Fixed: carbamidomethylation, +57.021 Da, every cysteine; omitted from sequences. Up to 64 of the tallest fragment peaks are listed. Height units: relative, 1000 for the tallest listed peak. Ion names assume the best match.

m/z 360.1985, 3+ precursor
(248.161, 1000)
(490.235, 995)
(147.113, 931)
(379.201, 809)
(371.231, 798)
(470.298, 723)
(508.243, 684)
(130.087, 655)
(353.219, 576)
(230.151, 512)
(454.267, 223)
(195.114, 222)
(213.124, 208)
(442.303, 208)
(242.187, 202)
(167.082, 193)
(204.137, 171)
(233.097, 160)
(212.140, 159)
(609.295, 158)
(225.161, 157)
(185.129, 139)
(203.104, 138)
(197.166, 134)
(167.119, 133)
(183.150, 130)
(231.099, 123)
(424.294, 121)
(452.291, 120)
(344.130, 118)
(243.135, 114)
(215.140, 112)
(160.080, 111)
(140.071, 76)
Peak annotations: 130.087 y1-NH3 | 147.113 y1 | 203.104 int(TE-CO) | 215.140 int(LE-CO) | 225.161 b2-NH3 | 230.151 y2-H2O | 231.099 int(TE) | 233.097 int(MT) | 242.187 b2 | 243.135 int(LE) | 248.161 y2 | 353.219 b3-H2O | 371.231 b3 | 379.201 y3 | 442.303 a4 | 452.291 b4-H2O | 470.298 b4 | 490.235 y4-H2O | 508.243 y4 | 609.295 y5
Match: KLEVTEMTK
Confidence: very high
Other possibilities: none
Molecular formula: C46H83N11O16S
Calculated mass: 1077.5740 Da
Precursor mass error: -0.3 ppm
Backbone bonds with an ion: 7 of 8
From protein: Titin (Ttn, A2ASS6)
Location: 20593-20601
Protein's organism: Mus musculus

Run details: The sample under study is from Mus musculus. Laser microdissection of type I and II soleus fiber sarcoplasm; formic acid lysis, reduction/alkylation, tryptic digestion; ~200 ng peptides on UltiMate 3000 nano LC coupled to Q Exactive, label-free DDA; Mascot search, spectral counting. Sample details: material: soleus muscle fiber sarcoplasm, laser-microdissected; extract: tryptic digest. The sample was digested using trypsin. The experiment used Q Exactive as its mass spectrometer.